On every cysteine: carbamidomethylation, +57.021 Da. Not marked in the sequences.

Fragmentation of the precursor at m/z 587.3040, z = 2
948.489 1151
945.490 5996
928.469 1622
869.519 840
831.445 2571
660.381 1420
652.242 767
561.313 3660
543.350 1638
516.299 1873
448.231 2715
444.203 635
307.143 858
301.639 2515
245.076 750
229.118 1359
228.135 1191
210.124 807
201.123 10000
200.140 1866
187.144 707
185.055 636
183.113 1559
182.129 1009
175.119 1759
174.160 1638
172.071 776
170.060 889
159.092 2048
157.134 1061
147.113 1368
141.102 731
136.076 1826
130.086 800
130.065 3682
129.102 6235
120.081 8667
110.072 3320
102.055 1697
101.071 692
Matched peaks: 175.119 (y1), 448.231 (y3), 561.313 (y4), 660.381 (y5), 831.445 (y7), 945.490 (y8), 229.118 (b2), 928.469 (y8-17), 201.123 (a2), 159.092 (W immonium)
Peptide call: DINGNVISWR
How sure: 99%
Alternative assignments: n/a
Formula: C51H80N16O16; Monoisotopic mass: 1172.5938 Da; Precursor mass error: -0.3 ppm

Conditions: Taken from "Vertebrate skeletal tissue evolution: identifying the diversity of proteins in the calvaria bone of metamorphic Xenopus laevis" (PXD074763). The sample originates from Xenopus laevis. The sample: material: calvaria bone (frontoparietal); time: stage NF60 (metamorphic tadpole). Enzymatic digestion was performed using trypsin. Measured on Q Exactive HF-X. Where isotope peaks gave a fragment's charge, it was converted to its singly charged m/z.